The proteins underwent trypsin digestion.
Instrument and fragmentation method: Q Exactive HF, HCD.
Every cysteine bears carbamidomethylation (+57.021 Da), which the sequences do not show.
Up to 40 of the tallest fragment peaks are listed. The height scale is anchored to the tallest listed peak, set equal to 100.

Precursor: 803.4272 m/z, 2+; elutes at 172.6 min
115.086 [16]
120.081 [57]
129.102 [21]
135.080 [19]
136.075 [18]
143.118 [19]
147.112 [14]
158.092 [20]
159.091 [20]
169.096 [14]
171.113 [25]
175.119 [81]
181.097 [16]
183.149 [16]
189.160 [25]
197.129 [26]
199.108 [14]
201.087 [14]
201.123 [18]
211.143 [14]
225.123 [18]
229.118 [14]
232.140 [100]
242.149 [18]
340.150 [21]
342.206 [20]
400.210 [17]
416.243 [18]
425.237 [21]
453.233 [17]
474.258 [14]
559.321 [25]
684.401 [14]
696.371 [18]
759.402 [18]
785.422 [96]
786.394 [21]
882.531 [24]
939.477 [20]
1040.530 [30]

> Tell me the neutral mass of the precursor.
1604.840 Da, found by subtracting 1.00728 from the m/z and multiplying the difference by 2.

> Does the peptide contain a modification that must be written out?
Yes. Modification(s): cyclisation to pyroglutamate on the N-terminus.

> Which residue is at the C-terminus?
Arginine, written R.

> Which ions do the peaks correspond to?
{"175.119": "y1", "232.140": "y2", "559.321": "y5", "696.371": "y6", "939.477": "y8", "1040.530": "y9", "225.123": "b2", "340.150": "b3", "453.233": "b4", "158.092": "y1-NH3", "197.129": "a2", "425.237": "a4", "159.091": "immonium W"}

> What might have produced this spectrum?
{"[Gln->pyro-Glu]-QLDLLTGWHLVDGR": "99%"}